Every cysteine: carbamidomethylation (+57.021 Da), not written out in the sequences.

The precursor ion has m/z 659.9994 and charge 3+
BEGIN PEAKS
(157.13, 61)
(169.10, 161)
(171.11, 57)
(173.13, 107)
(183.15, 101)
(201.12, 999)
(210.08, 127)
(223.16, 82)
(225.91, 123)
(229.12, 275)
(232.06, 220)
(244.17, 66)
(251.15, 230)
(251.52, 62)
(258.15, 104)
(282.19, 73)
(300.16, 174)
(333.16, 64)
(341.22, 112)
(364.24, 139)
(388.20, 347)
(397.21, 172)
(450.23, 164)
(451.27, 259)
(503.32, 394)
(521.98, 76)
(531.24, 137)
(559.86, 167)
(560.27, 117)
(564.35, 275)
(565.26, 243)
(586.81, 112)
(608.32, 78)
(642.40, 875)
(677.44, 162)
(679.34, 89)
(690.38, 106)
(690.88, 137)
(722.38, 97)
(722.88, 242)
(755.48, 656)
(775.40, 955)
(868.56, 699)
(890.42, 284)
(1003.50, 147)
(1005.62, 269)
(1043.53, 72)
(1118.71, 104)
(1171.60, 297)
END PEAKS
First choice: DIASSGIYPAIDPLDSTSR (secure, 99%)
Mods: none; Chemical formula: C85H136N22O32; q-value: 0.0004
Ions assigned:
201.12: a2
229.12: b2
258.15: internal SGI
300.16: b3
388.20: y7^2+
397.21: internal PAID
450.23: y4
531.24: b6
565.26: y5
775.40: y7
890.42: y8
1171.60: y11
Probable co-eluting peptide: TVLHLIPSGILR, 2+, precursor 659.92. Ions: b4 451.27, b5 564.35, y6 642.40, b6 677.44, y7 755.48, y8 868.56, y9 1005.62, y10 1118.71

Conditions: SDS lysis with sonication, acetone precipitation, solubilisation in urea, RapiGest or deoxycholate, reduction and alkylation, trypsin digestion, C18 desalting, PTMScan acetyl-lysine immunoaffinity enrichment, LC-MS/MS on a Q Exactive HF. Proteins were digested with trypsin. Fragmentation was carried out by HCD, with Q Exactive HF as the instrument.